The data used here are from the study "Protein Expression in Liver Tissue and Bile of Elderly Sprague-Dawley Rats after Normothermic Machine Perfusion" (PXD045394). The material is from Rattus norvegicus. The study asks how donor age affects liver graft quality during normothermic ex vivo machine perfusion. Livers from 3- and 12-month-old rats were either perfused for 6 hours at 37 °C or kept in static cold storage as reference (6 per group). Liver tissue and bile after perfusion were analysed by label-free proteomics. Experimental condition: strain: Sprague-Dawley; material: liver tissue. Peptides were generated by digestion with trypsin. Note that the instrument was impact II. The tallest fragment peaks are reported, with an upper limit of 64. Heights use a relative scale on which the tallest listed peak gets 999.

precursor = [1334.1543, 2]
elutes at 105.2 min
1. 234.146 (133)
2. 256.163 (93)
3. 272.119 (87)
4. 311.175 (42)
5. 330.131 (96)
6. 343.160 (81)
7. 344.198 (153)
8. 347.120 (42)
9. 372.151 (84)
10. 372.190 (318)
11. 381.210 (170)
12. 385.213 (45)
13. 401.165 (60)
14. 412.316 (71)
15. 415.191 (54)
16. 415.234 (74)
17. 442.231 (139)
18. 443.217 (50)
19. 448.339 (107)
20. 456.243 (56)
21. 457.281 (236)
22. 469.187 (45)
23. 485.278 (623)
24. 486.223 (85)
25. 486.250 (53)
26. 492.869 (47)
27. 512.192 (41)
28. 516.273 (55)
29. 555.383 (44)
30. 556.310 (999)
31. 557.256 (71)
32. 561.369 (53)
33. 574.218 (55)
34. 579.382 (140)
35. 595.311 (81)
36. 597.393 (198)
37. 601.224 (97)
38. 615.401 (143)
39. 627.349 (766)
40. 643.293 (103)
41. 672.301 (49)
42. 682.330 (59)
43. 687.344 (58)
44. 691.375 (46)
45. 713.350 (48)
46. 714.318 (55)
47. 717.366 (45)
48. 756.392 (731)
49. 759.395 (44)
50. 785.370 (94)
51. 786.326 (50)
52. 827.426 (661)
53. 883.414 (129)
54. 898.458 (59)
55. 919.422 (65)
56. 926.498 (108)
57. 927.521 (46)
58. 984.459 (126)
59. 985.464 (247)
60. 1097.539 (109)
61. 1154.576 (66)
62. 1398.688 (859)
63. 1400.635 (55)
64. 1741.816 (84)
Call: [Gln->pyro-Glu]-QFLLAAEAVDDIPFGITSNSDVFSK [very high, 99%]
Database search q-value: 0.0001
Source protein: Protein disulfide-isomerase (P4hb, P04785)
Protein positions: 173-197
Taxon: Rattus norvegicus
Observed mass: 2666.294 Da
Order not shown by the fragments: Q1-L3, D10-I12, P13-F14, S18-N19, D21-V22, S24-K25
Peaks accounted for: 234.146 (y2), 256.163 (internal-LAA), 330.131 (internal-VDD), 343.160 (internal-AAEA), 344.198 (a3), 372.190 (b3), 381.210 (y3), 401.165 (internal-AVDD), 415.234 (internal-IPFG), 457.281 (a4), 485.278 (b4), 556.310 (b5), 595.311 (y5), 627.349 (b6), 682.330 (y6), 756.392 (b7), 827.426 (b8), 883.414 (y8), 926.498 (b9), 984.459 (y9), 1097.539 (y10), 1154.576 (y11), 1398.688 (y13), 1741.816 (y16)